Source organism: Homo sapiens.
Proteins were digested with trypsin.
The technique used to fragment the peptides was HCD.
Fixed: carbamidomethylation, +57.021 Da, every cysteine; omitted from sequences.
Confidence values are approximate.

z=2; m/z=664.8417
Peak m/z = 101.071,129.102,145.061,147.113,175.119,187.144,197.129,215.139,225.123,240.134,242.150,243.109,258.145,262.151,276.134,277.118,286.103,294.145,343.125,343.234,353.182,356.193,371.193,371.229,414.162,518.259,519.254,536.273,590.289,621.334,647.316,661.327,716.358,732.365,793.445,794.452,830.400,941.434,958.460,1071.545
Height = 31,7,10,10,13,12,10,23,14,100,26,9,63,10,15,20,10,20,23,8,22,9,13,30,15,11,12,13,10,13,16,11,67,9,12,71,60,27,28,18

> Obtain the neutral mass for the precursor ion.
1327.669 Da, obtained as 2 × (m/z − 1.00728).

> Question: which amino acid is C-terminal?
Lysine, K.

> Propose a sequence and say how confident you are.
(+43.01)-TIIQNPTDQQK
Estimated confidence: secure, 99%
Lower-ranked matches: none close

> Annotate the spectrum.
| m/z | ion |
|---|---|
| 147.113 | y1 |
| 518.259 | y4 |
| 716.358 | y6 |
| 830.400 | y7 |
| 958.460 | y8 |
| 1071.545 | y9 |
| 536.273 | y9++ |
| 145.061 | b1 |
| 258.145 | b2 |
| 371.229 | b3 |
| 129.102 | y1-H2O |
| 941.434 | y8-NH3 |
| 240.134 | b2-H2O |
| 343.234 | a3 |
| 242.150 | IQ internal |
| 243.109 | QN internal |
| 356.193 | IQN internal |
| 101.071 | imm(Q) |